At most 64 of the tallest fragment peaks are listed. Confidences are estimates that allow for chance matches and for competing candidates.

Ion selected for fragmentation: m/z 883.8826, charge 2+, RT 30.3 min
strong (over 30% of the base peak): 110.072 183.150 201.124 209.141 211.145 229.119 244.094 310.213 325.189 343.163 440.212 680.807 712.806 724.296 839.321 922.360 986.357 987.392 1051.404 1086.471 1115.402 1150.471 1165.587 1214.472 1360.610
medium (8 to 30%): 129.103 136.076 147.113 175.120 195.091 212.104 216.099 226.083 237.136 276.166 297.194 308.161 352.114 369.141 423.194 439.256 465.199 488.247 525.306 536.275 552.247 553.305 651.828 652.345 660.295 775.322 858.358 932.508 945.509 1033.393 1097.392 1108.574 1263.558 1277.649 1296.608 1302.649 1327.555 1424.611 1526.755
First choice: VENPIVEM(+15.99)DGDEM(+15.99)TR (prob. 0.99)
Formula: C70H115N19O30S2; Calculated mass: 1765.7499 Da; Error: +0.4 ppm; Matched intensity: 62%; Bond coverage: 11 of 14; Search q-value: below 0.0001; Measured neutral mass: 1765.751 Da
Interpreted peaks: 175.120 = y1, 276.166 = y2, 552.247 = y4, 724.296 = y6, 839.321 = y7, 986.357 = y8, 1115.402 = y9, 1214.472 = y10, 1327.555 = y11, 1424.611 = y12, 712.806 = y12^2, 229.119 = b2, 343.163 = b3, 440.212 = b4, 553.305 = b5, 488.247 = y4-CH4SO, 660.295 = y6-CH4SO, 775.322 = y7-CH4SO, 922.360 = y8-CH4SO, 1051.404 = y9-CH4SO, 1097.392 = y9-H2O, 1150.471 = y10-CH4SO, 1263.558 = y11-CH4SO, 1360.610 = y12-CH4SO, 680.807 = y12-CH4SO^2, 536.275 = b5-NH3, 201.124 = a2, 525.306 = a5, 310.213 = int. PIV, 325.189 = int. NPI, 439.256 = int. PIVE
Likely co-fragmented peptide: YAETHGYGSAEEAILR/2 at m/z 883.92, with 465.199 = b4, 945.509 = y9, 1108.574 = y10, 1165.587 = y11, 1302.649 = y12

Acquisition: The digestion used trypsin. Fragmentation method: HCD.